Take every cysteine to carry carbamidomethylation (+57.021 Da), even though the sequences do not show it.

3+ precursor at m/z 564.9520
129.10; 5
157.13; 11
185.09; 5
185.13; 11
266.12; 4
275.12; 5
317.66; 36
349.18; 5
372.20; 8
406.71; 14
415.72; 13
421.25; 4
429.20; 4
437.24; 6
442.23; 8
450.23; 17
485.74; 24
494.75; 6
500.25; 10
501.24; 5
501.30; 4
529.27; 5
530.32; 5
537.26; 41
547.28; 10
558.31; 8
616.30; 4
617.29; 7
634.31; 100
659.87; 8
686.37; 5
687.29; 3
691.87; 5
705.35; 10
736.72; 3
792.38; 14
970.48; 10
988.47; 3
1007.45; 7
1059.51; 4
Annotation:
- y3 +SRS, 349.18
- y4 +T, 450.23
- y5 +S, 537.26
- y6 +P, 634.31
- y6++, 317.66
- y7 +A, 705.35
- y8 +S, 792.38
- b2 +LA, 185.13
- b4 +VH, 421.25
- b5 +H, 558.31
- b6 +Q, 686.37
- b7++ +G, 372.20
- b8++ +S, 415.72
- b10++ +AS, 494.75
- y6-H2O, 616.30
- y6-NH3, 617.29
- b8-H2O++, 406.71
- b9-H2O++, 442.23
- b10-H2O, 970.48
- b10-H2O++, 485.74
- a2, 157.13
- a5, 530.32
- PS internal, 185.09
- HQ internal, 266.12
- HH internal, 275.12
- PSTSR internal, 529.27
Leading candidate: LAVHHQGSASAPSTSRS [99%]
Modified residues: none
Theoretical neutral mass: 1691.8339 Da
Bonds covered: 12 of 16
Protein: Mitochondrial glutamate carrier 2 (SLC25A18, Q9H1K4)
Protein positions: 136-152
Organism: Homo sapiens
Precursor neutral mass: 1691.834 Da
Residues whose order the peaks leave open: L1-A2, V3-H4, S15-S17

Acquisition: The sample comes from Homo sapiens. Conditions of this sample: clinical group: histologically normal; time: fetal; material: liver; extract: basic reversed-phase peptide fractionation; method: basic reversed-phase fractionation, LTQ Orbitrap Elite; fraction: 32. These are HCD spectra.